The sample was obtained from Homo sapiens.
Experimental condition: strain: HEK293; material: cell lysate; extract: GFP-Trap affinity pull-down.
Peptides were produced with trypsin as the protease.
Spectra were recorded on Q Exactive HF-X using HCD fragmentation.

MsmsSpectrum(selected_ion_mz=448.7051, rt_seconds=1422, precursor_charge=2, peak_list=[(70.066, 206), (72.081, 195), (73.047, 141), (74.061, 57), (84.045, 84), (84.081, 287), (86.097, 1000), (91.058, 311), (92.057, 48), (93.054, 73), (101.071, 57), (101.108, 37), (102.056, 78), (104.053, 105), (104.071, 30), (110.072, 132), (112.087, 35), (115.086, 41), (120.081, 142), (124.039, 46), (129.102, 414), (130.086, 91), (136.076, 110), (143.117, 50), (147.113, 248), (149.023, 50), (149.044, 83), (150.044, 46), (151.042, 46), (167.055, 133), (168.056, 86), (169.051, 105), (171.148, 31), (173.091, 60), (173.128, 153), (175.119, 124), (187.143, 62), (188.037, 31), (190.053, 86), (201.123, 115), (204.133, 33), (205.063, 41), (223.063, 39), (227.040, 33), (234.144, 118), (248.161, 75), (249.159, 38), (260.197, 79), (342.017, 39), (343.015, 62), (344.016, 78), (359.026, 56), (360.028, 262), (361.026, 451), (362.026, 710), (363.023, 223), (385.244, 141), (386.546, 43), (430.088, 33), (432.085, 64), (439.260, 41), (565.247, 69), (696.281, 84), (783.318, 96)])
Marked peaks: imm T at 74.061, imm K-NH3 at 84.081, imm L/I at 86.097, imm K at 101.108, imm M at 104.053, y1-H2O at 129.102, y1-NH3 at 130.086, y1 at 147.113, a2 at 173.128, b2 at 201.123, y2 at 234.144, y5 at 565.247, y6 at 696.281, y7 at 783.318
Top candidate: LSMTDDSK
Chance of being right: 0.98
Close rivals: none close
PTMs: none
Elemental formula: C35H61N9O16S
Calculated monoisotopic mass: 895.3957 Da
Share of listed intensity explained: 35%
Bond coverage: 5 of 7
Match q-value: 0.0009
From protein: Dual E2 ubiquitin-conjugating enzyme/E3 ubiquitin-protein ligase BIRC6 (BIRC6, Q9NR09)
Organism: Homo sapiens
Observed mass: 895.396 Da